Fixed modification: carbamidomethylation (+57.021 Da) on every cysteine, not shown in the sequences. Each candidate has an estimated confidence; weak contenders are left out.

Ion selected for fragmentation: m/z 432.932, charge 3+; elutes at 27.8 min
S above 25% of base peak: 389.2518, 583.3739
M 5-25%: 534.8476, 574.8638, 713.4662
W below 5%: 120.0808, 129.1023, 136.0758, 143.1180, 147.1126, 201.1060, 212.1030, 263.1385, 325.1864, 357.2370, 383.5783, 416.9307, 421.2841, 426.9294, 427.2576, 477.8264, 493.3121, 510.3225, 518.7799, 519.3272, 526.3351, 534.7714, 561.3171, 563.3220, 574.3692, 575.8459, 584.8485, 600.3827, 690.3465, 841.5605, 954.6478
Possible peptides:
  MPNIKISRPLK | 0.99
Calculated mass: 1295.7748 Da; Cleavages seen: 7 of 10
Fragment annotation:
- y1-H2O, 129.10
- y1, 147.11
- a2, 201.11
- internal-PN, 212.10
- internal-PNI, 325.19
- y6 2+, 357.24
- y10 3+, 389.25
- y7 2+, 421.28
- precursor-H2O 3+, 426.93
- precursor-NH3 3+, 427.26
- y8 2+, 477.83
- y9-NH3 2+, 526.34
- y9 2+, 534.85
- y10-H2O 2+, 574.37
- y10-NH3 2+, 574.86
- b10 2+, 575.85
- y10 2+, 583.37
- y5, 600.38
- y6, 713.47
- y7, 841.56
- y8, 954.65

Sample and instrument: Sample conditions: run type: standard. The technique used to fragment the peptides was HCD. These are synthetic peptides, not a digest.